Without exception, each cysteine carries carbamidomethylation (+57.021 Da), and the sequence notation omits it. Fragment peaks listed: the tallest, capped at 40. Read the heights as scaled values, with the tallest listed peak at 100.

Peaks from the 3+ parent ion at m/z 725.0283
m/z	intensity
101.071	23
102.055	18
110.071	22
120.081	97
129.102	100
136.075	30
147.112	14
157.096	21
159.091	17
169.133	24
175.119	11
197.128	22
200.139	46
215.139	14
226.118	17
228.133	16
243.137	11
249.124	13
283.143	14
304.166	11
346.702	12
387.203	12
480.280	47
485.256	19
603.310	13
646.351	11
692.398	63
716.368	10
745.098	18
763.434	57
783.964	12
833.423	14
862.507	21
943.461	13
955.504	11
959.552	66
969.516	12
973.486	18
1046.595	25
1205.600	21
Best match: GVFTFEDETTSPVAPATLYK (0.90)
Molecular formula: C100H149N21O33 | Mass error: +0.2 ppm | Bond coverage: 8 of 19 | Order taken from the database: G1-V2, T4-T10, P15-Y19
Fragment assignments: a(2) (129.102), imm. F (120.081), y(9) (959.552), y(6) (692.398), y(7) (763.434), y(9)++ (480.280), imm. Y (136.075), y(10) (1046.595), internal PV-CO (169.133), internal PV (197.128), y(8) (862.507), b(2) (157.096), imm. E (102.055), y(1) (147.112), internal TL (215.139), internal FT (249.124), y(6)++ (346.702), b(4)-H2O (387.203), b(3) (304.166)

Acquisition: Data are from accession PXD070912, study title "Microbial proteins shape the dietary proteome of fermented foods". Sample details: material: tempeh; extract: SDS lysate, S-Trap tryptic peptides. Digestion was done with trypsin. Acquired on Orbitrap Exploris 480 with HCD.